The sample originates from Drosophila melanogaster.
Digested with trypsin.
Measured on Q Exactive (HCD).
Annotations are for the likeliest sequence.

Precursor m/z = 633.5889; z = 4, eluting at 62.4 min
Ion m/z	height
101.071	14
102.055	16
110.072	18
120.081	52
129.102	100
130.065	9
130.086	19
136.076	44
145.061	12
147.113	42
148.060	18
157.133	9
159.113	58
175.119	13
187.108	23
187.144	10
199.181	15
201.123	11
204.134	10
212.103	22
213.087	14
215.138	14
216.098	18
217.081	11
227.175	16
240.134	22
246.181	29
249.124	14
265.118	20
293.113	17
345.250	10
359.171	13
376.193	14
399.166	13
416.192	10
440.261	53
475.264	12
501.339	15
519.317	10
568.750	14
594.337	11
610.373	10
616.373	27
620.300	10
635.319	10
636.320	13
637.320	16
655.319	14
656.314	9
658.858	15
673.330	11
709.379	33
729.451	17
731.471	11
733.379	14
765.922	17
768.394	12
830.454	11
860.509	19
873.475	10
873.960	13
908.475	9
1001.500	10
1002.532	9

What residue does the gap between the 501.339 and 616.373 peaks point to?
With a residue mass of 115.027, asparagine (N) with deamidation matches the gap of 115.034.

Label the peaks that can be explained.
147.113: y1
246.181: y2
345.250: y3
501.339: y5
616.373: y6
729.451: y7
594.337: y11++
658.858: y12++
709.379: y13++
765.922: y14++
873.475: y17++
673.330: b6
1001.500: b10
129.102: y1-H2O
130.086: y1-NH3
240.134: b2-H2O
655.319: b6-H2O
102.055: a1
216.098: int SGA
359.171: int PNF
416.192: int PNFG
120.081: imm(F)

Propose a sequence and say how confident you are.
EKPNFGLSGALTEDTNKLN(deam)GVVVK
Probability correct: 0.98

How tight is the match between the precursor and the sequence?
Calc. m/z 633.5892, error -0.5 ppm.

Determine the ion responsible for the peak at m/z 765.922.
Peak m/z 765.922 -> y14++: the last 14 residues (LTEDTNKLNGVVVK), charge 2+.